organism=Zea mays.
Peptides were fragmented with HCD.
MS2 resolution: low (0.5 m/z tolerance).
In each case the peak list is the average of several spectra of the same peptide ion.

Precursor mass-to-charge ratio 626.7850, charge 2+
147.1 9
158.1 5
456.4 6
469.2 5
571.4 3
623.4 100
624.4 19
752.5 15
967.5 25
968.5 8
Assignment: VGETNEPGMYR
Reliability: 90%
Modifications: none; Explained intensity: 91%; Backbone bonds with an ion: 4 of 10; Stretches of unproven order: V1-E3, T4-N5, P7-G8, M9-R11
Identified fragments:
mz,ion
469.2,y3
623.4,y5
752.5,y6
967.5,y8
158.1,y1-NH3
624.4,y5+i
968.5,y8+i